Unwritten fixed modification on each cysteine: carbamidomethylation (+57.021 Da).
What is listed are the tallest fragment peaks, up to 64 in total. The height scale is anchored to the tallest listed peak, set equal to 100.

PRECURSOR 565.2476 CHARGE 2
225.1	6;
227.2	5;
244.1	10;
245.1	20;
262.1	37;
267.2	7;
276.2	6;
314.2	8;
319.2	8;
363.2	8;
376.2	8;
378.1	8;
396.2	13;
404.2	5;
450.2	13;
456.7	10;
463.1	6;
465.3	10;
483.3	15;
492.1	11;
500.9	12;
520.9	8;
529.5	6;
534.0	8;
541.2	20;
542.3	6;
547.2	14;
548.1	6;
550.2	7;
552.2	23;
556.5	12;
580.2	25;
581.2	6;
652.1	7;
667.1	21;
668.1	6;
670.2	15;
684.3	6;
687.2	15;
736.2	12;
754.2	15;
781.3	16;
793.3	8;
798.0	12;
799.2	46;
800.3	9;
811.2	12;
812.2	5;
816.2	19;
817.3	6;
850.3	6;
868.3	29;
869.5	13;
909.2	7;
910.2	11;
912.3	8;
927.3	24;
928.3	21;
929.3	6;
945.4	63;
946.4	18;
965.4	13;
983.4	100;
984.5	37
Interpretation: ALEEHSSGGDQ
How sure: 0.90
Mods: none | Elemental formula: C44H68N14O21 | Theoretical neutral mass: 1128.4683 Da | Mass error: +10.9 ppm | Explained intensity: 65% | Cleavages seen: 9 of 10 | Protein: Putative aliphatic sulfonates-binding protein (ssuA, P40400) | Organism: Bacillus subtilis
Peak assignments:
225.1	6 (none);
227.2	5 (none);
244.1	10 (y2-H2O);
245.1	20 (none);
262.1	37 (y2);
267.2	7 (none);
276.2	6 (none);
314.2	8 (b3);
319.2	8 (y3);
363.2	8 (none);
376.2	8 (y4);
378.1	8 (none);
396.2	13 (none);
404.2	5 (none);
450.2	13 (none);
456.7	10 (none);
463.1	6 (y5);
465.3	10 (none);
483.3	15 (none);
492.1	11 (none);
500.9	12 (none);
520.9	8 (none);
529.5	6 (none);
534.0	8 (none);
541.2	20 (none);
542.3	6 (none);
547.2	14 (none);
548.1	6 (none);
550.2	7 (y6);
552.2	23 (none);
556.5	12 (precursor-H2O²⁺);
580.2	25 (b5);
581.2	6 (b5 13C);
652.1	7 (none);
667.1	21 (b6);
668.1	6 (b6 13C);
670.2	15 (y7-NH3);
684.3	6 (none);
687.2	15 (y7);
736.2	12 (b7-H2O);
754.2	15 (b7);
781.3	16 (none);
793.3	8 (b8-H2O);
798.0	12 (none);
799.2	46 (y8-NH3);
800.3	9 (y8-NH3 13C);
811.2	12 (b8);
812.2	5 (b8 13C);
816.2	19 (y8);
817.3	6 (y8 13C);
850.3	6 (b9-H2O);
868.3	29 (b9);
869.5	13 (b9 13C);
909.2	7 (none);
910.2	11 (none);
912.3	8 (none);
927.3	24 (y9-H2O);
928.3	21 (none);
929.3	6 (none);
945.4	63 (y9);
946.4	18 (y9 13C);
965.4	13 (b10-H2O);
983.4	100 (b10);
984.5	37 (b10 13C)

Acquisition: In terms of species, the sample is from Bacillus subtilis subsp. subtilis NCIB 3610 = ATCC 6051 = DSM 10. Recorded for this sample: strain: NCIB 3610; material: pellicle biofilm cells; time: 32 h. The sample was digested using trypsin. Fragmentation | HCD. Expect fragment mass errors of up to 0.5 m/z.